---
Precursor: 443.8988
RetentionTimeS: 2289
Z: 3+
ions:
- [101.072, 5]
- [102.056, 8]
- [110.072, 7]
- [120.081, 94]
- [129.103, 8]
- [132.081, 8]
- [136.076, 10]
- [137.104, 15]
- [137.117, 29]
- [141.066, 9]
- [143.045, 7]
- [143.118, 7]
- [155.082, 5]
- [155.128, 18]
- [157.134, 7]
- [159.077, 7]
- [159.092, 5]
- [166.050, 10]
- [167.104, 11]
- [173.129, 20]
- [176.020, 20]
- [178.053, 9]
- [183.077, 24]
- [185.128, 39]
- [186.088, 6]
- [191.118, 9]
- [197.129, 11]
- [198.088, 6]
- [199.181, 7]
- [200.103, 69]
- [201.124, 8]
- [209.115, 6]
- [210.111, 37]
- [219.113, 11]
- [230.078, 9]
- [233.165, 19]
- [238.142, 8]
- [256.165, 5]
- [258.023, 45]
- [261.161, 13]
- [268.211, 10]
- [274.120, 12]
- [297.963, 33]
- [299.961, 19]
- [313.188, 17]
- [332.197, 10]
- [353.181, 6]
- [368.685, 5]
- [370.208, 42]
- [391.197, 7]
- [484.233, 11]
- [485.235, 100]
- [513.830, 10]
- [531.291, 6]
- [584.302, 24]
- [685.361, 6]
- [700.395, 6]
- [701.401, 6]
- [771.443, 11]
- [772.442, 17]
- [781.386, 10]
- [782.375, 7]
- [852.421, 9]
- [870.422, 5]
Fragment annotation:
185.128 y1
256.165 y2
370.208 y3
485.235 y4
584.302 y5
870.422 y8
200.103 b2
313.188 b3
531.291 b5
353.181 y3-NH3
781.386 y7-H2O
782.375 y7-NH3
391.197 y7-H2O²⁺
852.421 y8-H2O
183.077 b2-NH3
173.129 int(TV-CO)
186.088 int(AN)
191.118 int(FA-CO)
201.124 int(TV)
219.113 int(FA)
230.078 int(DN)
233.165 int(IF-CO)
261.161 int(IF)
332.197 int(IFA)
101.072 immonium Q
120.081 immonium F
Peptide candidates:
1. AQIFANTVDNAR(+10) | 99%
Mods: a heavy SILAC label on R12
Mass error: +2.5 ppm
Matched intensity: 55%
Backbone bonds with an ion: 9 of 11
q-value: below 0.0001

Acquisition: Recorded for this sample: organism: Homo sapiens; hepatitis C virus; strain: Huh7.5; material: cell lysate streptavidin pull-down; extract: biotinylated proteins, streptavidin enrichment, in-gel trypsin digest. Protein cleavage by trypsin. Instrument used: Q Exactive. Fragmentation used: HCD.